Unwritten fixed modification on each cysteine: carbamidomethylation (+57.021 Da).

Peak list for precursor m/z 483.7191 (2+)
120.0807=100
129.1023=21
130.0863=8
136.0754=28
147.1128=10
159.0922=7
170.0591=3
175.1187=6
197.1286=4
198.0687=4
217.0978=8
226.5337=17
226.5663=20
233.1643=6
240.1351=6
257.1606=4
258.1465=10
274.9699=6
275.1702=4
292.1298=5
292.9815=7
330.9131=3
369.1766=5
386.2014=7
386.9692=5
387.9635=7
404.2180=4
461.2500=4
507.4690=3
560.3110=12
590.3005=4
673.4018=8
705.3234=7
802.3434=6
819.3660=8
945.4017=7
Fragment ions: 147.11 is y1 +K | 275.17 is y2 +Q | 404.22 is y3 +E | 590.30 is y4 +W | 705.32 is y5 +D | 819.37 is y6 +N | 129.10 is y1-H2O | 130.09 is y1-NH3 | 257.16 is y2-H2O | 258.15 is y2-NH3 | 386.20 is y3-H2O | 802.34 is y6-NH3 | 120.08 is imm. F | 159.09 is imm. W
Leading candidate: FNDWEQK (99%)
PTMs: none
Precursor error: -0.7 ppm
Matched intensity: 53%
Backbone bonds with an ion: 6 of 6
Residues the ladder does not order: none

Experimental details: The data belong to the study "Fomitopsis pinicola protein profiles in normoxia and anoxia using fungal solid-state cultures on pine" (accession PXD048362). Source organism: Fomitopsis pinicola. The protease here was trypsin. The peptides were measured on Orbitrap Exploris 480.